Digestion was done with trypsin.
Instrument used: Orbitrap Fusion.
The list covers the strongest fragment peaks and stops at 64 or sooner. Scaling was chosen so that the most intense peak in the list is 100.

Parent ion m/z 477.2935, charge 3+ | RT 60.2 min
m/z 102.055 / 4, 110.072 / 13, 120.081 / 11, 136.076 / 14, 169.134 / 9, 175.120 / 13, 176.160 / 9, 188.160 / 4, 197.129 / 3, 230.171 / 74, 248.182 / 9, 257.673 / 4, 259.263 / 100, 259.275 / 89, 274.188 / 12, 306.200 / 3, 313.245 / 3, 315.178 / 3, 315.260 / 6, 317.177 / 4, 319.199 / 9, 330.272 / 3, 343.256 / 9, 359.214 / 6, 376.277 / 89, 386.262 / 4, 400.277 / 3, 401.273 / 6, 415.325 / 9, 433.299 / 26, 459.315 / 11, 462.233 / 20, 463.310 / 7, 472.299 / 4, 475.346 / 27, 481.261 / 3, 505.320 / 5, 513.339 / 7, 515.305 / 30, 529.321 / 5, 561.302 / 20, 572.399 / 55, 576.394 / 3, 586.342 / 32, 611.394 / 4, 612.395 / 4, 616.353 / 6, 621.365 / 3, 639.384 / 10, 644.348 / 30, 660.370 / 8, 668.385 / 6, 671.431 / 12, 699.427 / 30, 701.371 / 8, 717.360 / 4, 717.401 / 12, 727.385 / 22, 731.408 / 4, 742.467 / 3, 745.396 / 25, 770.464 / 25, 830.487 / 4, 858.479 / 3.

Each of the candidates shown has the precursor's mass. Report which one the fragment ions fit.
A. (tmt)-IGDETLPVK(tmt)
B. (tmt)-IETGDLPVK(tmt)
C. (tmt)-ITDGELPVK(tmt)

The answer is A. Matched b and y ions by option: 9 for A, 7 for B and 7 for C.

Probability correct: 99%
Assignments: 376.277 = y1, 230.171 = cleaved tag, 572.399 = y3, 515.305 = b3, 644.348 = b4, 475.346 = y2, 745.396 = b5, 727.385 = b5-H2O, 717.401 = a5, 343.256 = b1, 315.260 = a1, 616.353 = a4, 830.487 = a6, 102.055 = Imm-E, 858.479 = b6, 400.277 = b2